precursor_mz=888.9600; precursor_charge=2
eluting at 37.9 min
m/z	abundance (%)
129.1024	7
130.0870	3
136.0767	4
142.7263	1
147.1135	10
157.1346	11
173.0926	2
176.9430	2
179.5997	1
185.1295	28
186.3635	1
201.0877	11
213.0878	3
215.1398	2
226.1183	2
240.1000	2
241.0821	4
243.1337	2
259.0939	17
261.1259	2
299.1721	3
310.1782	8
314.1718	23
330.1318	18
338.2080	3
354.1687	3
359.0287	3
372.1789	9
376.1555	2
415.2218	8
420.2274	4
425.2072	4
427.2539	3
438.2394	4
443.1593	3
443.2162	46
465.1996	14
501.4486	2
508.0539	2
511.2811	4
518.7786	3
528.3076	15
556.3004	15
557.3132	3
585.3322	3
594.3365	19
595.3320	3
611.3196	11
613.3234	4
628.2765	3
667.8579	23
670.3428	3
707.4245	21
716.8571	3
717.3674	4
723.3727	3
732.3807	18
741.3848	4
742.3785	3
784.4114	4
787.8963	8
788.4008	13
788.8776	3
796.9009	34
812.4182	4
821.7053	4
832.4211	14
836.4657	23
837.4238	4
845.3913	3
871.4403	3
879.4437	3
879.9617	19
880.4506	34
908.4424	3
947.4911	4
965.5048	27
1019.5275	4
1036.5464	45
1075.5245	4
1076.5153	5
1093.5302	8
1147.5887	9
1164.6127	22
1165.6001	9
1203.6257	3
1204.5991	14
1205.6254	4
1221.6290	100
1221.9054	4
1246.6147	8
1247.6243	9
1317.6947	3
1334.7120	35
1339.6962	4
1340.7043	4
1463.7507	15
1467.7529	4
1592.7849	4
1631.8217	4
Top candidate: LAEELGQAEELRQYK, probability 99%
Formula: C77H125N21O27
Mass error: +0.0 ppm
Bonds covered: 14 of 14
Residues whose order the peaks leave open: none
Fragment annotation: y1-H2O = 129.10, y1-NH3 = 130.09, immonium Y = 136.08, y1 = 147.11, a2 = 157.13, internal-AE-CO = 173.09, b2 = 185.13, internal-AE = 201.09, internal-EL-CO = 215.14, internal-EE-H2O = 241.08, internal-EL = 243.13, internal-EE = 259.09, internal-LGQ = 299.17, y2 = 310.18, b3 = 314.17, internal-AEE = 330.13, internal-EEL-H2O = 354.17, internal-EEL = 372.18, a4 = 415.22, y3-H2O = 420.23, b4-H2O = 425.21, y3 = 438.24, b4 = 443.22, y8++ = 518.78, a5 = 528.31, b5 = 556.30, y4 = 594.34, y10++ = 611.32, b6 = 613.32, y11++ = 667.86, b12++ = 670.34, y5 = 707.42, b7-H2O = 723.37, y12++ = 732.38, b7 = 741.38, y13-H2O++ = 787.90, y13-NH3++ = 788.40, y13++ = 796.90, b8 = 812.42, y14++ = 832.42, y6 = 836.47, p-H2O++ = 879.96, p-NH3++ = 880.45, y7-H2O = 947.49, y7 = 965.50, y8-NH3 = 1019.53, y8 = 1036.55, y9-NH3 = 1147.59, y9 = 1164.61, y10-H2O = 1203.63, y10-NH3 = 1204.60, y10 = 1221.63, y11-NH3 = 1317.69, y11 = 1334.71, b12 = 1339.70, b12 iso1 = 1340.70, y12 = 1463.75, b13 = 1467.75, y13 = 1592.78

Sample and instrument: Species sampled: Homo sapiens. Enzymatic digestion was performed using trypsin. The method of fragmentation was HCD.